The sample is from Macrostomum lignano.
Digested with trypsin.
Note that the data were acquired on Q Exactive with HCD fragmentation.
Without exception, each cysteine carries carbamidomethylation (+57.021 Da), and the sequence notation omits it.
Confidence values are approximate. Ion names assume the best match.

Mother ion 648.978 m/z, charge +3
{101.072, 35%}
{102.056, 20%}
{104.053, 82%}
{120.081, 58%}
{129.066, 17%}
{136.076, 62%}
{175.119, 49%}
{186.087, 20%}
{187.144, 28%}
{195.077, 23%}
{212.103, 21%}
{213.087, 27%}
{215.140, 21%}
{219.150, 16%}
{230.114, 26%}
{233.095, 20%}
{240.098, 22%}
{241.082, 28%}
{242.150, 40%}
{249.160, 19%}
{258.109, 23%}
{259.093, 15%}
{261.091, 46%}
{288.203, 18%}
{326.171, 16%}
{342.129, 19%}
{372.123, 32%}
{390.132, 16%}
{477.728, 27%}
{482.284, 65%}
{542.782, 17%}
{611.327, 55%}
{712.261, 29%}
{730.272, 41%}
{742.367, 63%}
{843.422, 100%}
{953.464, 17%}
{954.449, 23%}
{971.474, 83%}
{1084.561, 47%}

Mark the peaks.
175.119 -> y1 +R, 288.203 -> y2 +L, 482.284 -> y4 +GH, 611.327 -> y5 +E, 742.367 -> y6 +M, 843.422 -> y7 +T, 971.474 -> y8 +Q, 1084.561 -> y9 +L, 542.782 -> y9++, 258.109 -> b2 +QE, 953.464 -> y8-H2O, 954.449 -> y8-NH3, 477.728 -> y8-NH3++, 240.098 -> b2-H2O, 241.082 -> b2-NH3, 372.123 -> b3-NH3, 730.272 -> b6-H2O, 101.072 -> a1, 230.114 -> a2, 187.144 -> internal TI-CO, 215.140 -> internal TI, 233.095 -> internal TM, 242.150 -> internal LQ, 259.093 -> internal EE, 261.091 -> internal EM, 390.132 -> internal EME, 102.056 -> immonium E, 104.053 -> immonium M

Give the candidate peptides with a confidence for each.
QEMEETILQTMEGHLR (almost certain)